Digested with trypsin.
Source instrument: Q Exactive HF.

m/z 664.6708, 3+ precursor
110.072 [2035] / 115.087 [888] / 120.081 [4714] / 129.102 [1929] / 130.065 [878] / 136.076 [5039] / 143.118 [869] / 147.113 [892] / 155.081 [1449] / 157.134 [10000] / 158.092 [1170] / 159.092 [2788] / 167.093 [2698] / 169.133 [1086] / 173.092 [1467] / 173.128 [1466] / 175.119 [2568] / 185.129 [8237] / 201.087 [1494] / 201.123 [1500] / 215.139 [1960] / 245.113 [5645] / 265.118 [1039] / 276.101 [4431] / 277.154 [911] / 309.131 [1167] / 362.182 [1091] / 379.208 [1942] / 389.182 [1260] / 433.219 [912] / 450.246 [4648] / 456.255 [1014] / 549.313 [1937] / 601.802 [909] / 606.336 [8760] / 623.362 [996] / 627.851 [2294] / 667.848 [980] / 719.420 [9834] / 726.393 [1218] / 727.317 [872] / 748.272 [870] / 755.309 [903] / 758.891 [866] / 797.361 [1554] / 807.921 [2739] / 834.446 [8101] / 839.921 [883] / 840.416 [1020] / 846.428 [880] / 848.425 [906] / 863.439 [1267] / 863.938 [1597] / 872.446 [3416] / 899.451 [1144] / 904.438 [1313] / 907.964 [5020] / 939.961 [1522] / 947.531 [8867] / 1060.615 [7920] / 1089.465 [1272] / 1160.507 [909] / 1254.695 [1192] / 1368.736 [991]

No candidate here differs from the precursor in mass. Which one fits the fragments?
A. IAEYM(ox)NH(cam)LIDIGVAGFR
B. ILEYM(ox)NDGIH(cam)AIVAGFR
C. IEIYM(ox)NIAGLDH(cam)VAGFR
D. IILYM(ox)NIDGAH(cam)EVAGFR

IAEYM(ox)NH(cam)LIDIGVAGFR, choice A. b and y ions matched: 16 for A, 5 for B, 5 for C and 6 for D.

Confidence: 90%
Annotation:
ion	m/z
y1	175.119
y3	379.208
y4	450.246
y5	549.313
y6	606.336
y7	719.420
y8	834.446
y9	947.531
y10	1060.615
y11	1254.695
y11^2+	627.851
y12	1368.736
y14^2+	839.921
y15^2+	904.438
y16^2+	939.961
b2	185.129
y1-17	158.092
y3-17	362.182
y4-17	433.219
y14-64^2+	807.921
y15-64^2+	872.446
y16-64^2+	907.964
a2	157.134
AE-28 internal	173.092
AE internal	201.087
NH(cam) internal	309.131
immonium H	110.072
immonium F	120.081
immonium Y	136.076
y14^2+ isotope	840.416